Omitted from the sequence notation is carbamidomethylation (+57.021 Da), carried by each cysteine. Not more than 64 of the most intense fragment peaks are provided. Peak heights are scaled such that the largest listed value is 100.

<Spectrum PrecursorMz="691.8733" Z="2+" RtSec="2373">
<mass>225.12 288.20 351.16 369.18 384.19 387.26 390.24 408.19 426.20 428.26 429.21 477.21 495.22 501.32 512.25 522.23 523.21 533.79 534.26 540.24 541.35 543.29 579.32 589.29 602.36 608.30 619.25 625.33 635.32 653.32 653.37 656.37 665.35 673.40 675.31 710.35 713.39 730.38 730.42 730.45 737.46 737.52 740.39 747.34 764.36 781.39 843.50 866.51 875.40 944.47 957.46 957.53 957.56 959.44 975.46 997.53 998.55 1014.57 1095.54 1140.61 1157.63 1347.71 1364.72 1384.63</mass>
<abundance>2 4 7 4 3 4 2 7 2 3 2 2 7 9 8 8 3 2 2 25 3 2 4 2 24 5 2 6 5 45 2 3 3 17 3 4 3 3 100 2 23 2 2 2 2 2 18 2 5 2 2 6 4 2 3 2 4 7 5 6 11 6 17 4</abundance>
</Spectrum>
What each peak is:
| m/z | ion |
|---|---|
| 288.20 | y2+ |
| 387.26 | y3+ |
| 501.32 | y4+ |
| 602.36 | y5+ |
| 673.40 | y6+ |
| 730.42 | y7+ |
| 843.50 | y8+ |
| 1014.57 | y10+ |
| 225.12 | b2+ |
| 369.18 | b4+ |
| 426.20 | b5+ |
| 540.24 | b6+ |
| 653.32 | b7+ |
| 710.35 | b8+ |
| 781.39 | b9+ |
| 1095.54 | b12+ |
| 656.37 | y6-NH3+ |
| 713.39 | y7-NH3+ |
| 997.53 | y10-NH3+ |
| 1140.61 | y12-H2O+ |
| 351.16 | b4-H2O+ |
| 408.19 | b5-H2O+ |
| 522.23 | b6-H2O+ |
| 523.21 | b6-NH3+ |
| 635.32 | b7-H2O+ |
| 764.36 | b9-NH3+ |
| 512.25 | a6+ |
| 625.33 | a7+ |
Possible peptides:
1. [Gln->pyro-Glu]-QIGSGNIGATNVLR - 0.99
Precursor error: +0.5 ppm; Explained intensity: 69%; Bond coverage: 10 of 13; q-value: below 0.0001; Order not shown by the fragments: Q1-I2, G3-S4, L13-R14

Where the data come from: This one is from Caulobacter vibrioides NA1000. Recorded for this sample: strain: NA1000; medium: PYE. Peptides were produced with trypsin as the protease. Mass spectrometer used: timsTOF Pro.